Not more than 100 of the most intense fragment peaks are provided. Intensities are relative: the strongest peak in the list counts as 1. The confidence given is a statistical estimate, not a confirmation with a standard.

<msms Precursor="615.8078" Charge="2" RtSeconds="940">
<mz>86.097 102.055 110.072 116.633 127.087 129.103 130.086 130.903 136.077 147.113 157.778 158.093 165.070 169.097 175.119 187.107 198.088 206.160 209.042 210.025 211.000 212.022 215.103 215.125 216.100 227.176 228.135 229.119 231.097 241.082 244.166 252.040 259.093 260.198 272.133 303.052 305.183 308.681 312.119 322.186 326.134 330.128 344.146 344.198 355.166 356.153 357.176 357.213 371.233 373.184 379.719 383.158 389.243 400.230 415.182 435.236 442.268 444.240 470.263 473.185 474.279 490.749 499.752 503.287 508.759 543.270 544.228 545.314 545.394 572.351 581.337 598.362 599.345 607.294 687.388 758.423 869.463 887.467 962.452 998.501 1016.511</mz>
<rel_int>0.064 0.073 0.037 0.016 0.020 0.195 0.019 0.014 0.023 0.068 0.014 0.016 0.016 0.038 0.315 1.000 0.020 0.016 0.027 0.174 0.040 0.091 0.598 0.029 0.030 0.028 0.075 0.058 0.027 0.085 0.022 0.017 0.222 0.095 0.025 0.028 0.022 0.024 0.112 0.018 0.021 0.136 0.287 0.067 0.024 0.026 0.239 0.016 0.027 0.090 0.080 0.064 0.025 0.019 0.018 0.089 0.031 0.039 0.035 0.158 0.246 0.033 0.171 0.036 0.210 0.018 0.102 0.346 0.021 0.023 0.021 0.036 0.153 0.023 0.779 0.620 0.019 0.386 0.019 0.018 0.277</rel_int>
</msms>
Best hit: DVEEAAAAGNKR
How sure: near certain, 99%
Precursor error: +0.8 ppm
Backbone bonds with an ion: 8 of 11
Precursor neutral mass: 1229.601 Da
Order not fixed by the main ion series: D1-V2, G9-K11
Marked peaks: {"immonium E": 102.055, "y1-NH3": 158.093, "y1": 175.119, "a2": 187.107, "b2": 215.103, "internal VE": 229.119, "internal EE-CO": 231.097, "internal EE-H2O": 241.082, "internal EE": 259.093, "y6++": 308.681, "internal EEA-H2O": 312.119, "b3-H2O": 326.134, "internal EEA": 330.128, "b3": 344.146, "y7++": 344.198, "y8++": 379.719, "y3-NH3": 400.230, "y9-H2O++": 435.236, "y9++": 444.240, "b4": 473.185, "y4": 474.279, "y10-H2O++": 499.752, "y10++": 508.759, "b5": 544.228, "y5": 545.314, "precursor-NH3++": 607.294, "y7": 687.388, "y8": 758.423, "y9-H2O": 869.463, "y9": 887.467, "y10-H2O": 998.501, "y10": 1016.511}

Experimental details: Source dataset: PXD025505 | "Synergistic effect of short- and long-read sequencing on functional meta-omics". Conditions of this sample: organism: human gut metagenome; material: feces; clinical group: healthy; extract: protein fraction from sequential DNA/RNA/protein extraction, in-gel tryptic digest. The proteins had been digested by trypsin. Data were collected on Q Exactive HF.